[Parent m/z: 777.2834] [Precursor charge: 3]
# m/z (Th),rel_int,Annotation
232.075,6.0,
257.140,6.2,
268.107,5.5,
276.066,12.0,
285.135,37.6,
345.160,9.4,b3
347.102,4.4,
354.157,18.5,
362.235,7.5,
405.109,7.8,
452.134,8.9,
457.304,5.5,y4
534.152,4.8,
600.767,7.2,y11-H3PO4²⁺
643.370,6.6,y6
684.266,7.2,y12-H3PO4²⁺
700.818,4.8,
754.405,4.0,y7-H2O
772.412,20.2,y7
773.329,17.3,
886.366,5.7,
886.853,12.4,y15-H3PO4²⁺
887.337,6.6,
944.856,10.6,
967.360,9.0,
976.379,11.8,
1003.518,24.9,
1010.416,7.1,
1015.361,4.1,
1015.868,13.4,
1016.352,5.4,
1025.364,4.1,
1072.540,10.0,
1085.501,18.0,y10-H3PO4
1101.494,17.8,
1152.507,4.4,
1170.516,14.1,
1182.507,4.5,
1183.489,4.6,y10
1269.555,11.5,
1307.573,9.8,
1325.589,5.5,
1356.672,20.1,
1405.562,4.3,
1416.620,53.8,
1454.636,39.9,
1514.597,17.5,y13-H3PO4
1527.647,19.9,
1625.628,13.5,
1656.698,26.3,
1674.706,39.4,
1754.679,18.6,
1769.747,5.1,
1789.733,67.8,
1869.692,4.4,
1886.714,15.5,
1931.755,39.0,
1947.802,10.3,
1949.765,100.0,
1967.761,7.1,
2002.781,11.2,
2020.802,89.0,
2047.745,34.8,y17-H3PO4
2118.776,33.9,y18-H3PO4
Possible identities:
- IAC[Carbamidomethyl]DEEFS[Phospho]DS[Phospho]EDEGEGGR[Label:13C(6)]R[Label:13C(6)] [confident]
Elemental formula: C72[13C]12H130N26O45P2S | Calculated mass: 2328.8282 Da | Mass error: +0.1 ppm | Intensity explained: 17% | Backbone bonds with an ion: 5 of 18

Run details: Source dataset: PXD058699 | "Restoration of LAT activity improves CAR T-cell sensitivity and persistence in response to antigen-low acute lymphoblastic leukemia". The sample was prepared from Homo sapiens. The digesting enzyme was trypsin. The instrument was Q Exactive HF-X. Fragments with a clear isotope pattern were recalculated as singly charged ions.